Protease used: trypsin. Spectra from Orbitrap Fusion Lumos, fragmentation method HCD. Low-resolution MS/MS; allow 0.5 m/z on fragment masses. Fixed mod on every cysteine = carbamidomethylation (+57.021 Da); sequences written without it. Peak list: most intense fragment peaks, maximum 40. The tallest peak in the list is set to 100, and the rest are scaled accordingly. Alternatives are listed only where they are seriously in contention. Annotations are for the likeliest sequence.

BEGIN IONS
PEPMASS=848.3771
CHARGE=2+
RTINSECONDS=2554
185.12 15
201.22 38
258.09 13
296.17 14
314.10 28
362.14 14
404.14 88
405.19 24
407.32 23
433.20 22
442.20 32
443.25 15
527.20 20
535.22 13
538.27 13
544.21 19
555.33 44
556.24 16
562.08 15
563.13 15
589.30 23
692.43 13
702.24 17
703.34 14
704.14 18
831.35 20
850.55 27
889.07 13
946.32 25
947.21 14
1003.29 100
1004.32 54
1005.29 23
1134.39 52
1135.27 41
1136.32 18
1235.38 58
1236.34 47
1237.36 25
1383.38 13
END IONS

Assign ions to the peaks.
y3 +PCK at 404.14 | y5 +GQ at 589.30 | y6 +D at 704.14 | y8 +NA at 889.07 | y9 +G at 946.32 | y10 +G at 1003.29 | y11 +M at 1134.39 | y12 +T at 1235.38 | b2 +EA at 201.22 | b3 +L at 314.10 | b5 +FT at 562.08 | b3-H2O at 296.17 | b5-H2O at 544.21 | a4 at 433.20 | y3+i at 405.19 | y9+i at 947.21 | y10+i at 1004.32 | y11+i at 1135.27 | y12+i at 1236.34

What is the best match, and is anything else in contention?
EALFTMGGNADGQPCK (almost certain)

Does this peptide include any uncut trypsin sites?
Missed cleavages: none.

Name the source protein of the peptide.
72 kDa type IV collagenase (A0A480M2Y7), residues 397 to 412; number of other genes with the same peptide: 9.